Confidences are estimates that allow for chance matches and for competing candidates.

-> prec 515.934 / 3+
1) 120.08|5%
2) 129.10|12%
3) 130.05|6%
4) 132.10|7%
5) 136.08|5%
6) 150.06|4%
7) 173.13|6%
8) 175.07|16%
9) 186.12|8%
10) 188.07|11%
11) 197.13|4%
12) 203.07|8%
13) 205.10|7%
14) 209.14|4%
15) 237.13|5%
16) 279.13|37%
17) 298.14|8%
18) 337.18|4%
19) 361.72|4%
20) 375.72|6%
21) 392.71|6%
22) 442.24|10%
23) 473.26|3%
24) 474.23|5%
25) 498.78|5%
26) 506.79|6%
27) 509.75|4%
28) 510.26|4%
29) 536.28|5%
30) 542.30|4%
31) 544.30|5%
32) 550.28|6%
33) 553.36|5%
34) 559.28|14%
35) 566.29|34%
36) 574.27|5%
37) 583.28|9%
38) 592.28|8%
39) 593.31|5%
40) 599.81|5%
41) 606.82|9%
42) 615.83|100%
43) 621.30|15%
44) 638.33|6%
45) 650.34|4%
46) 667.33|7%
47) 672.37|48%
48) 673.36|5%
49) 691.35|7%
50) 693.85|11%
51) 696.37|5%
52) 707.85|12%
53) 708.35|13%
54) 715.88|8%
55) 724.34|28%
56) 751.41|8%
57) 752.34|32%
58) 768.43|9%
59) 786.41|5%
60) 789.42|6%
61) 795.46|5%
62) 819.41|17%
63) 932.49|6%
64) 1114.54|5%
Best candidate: DSIVGERGRLDSEL
Confidence: 0.99
Modified residues: none
Molecular formula: C63H108N20O25
Intensity explained: 43%
Bonds covered: 8 of 13
Precursor neutral mass: 1544.780 Da
Peak labels:
y1: 132.10
y8^2: 473.26
y10^2: 566.29
y11^2: 615.83
y12^2: 672.37
y13^2: 715.88
b2: 203.07
b10^2: 542.30
b11^2: 599.81
b13^2: 707.85
y10-NH3: 1114.54
y11-H2O^2: 606.82
b3-H2O: 298.14
a2: 175.07
precursor-NH3^3: 510.26
int. VGER: 442.24
b13^2+i: 708.35

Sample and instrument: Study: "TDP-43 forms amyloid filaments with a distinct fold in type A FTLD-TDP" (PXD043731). The analysed material came from Homo sapiens. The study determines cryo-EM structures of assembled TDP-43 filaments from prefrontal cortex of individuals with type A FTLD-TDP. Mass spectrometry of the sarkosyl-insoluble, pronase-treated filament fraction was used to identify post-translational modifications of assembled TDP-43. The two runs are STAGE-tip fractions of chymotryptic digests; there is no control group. Protein cleavage by chymotrypsin. Mass spectrometer: Orbitrap Eclipse. Fragmentation method: HCD.